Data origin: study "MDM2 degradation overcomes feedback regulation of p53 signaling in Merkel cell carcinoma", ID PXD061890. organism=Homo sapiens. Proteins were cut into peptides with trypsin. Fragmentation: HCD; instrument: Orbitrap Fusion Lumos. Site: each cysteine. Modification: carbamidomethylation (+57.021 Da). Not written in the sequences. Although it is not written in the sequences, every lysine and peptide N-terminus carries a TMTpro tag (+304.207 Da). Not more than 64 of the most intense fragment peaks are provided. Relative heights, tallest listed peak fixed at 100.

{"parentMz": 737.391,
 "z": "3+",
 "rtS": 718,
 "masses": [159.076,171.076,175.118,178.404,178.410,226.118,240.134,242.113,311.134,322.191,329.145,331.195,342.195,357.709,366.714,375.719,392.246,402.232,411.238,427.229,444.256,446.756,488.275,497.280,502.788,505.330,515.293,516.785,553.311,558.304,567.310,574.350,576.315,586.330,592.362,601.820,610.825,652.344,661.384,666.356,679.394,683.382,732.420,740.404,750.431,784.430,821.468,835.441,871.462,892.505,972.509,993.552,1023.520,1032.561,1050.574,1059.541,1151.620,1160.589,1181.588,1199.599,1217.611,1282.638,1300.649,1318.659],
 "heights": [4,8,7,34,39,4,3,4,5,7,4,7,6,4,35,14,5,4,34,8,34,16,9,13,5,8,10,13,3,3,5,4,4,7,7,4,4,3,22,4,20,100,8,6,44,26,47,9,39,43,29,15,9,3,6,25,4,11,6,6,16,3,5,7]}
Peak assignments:
175.118  y1
444.256  y4
515.293  y5
586.330  y6
683.382  y7
342.195  y7++
784.430  y8
871.462  y9
972.509  y10
1059.541  y11
1160.589  y12
1217.611  y13
1318.659  y14
392.246  b1
505.330  b2
592.362  b3
679.394  b4
750.431  b5
821.468  b6
892.505  b7
993.552  b8
1050.574  b9
1151.620  b10
427.229  y4-NH3
497.280  y5-H2O
666.356  y7-NH3
1199.599  y13-H2O
1300.649  y14-H2O
574.350  b3-H2O
661.384  b4-H2O
732.420  b5-H2O
1032.561  b9-H2O
159.076  internal-SA
240.134  internal-PAA
Proposed sequence: SLSSAAATGTSTSTPAAPTAR - 99%
Modified residues: only the fixed ones | Calculated monoisotopic mass: 2209.1511 Da | Explained intensity: 66% | Source protein: Ribosomal L1 domain-containing protein 1 (RSL1D1, O76021) | Location: 8-28 | Organism: Homo sapiens | Neutral mass: 2209.151 Da | Specificity: one end was not made by the enzyme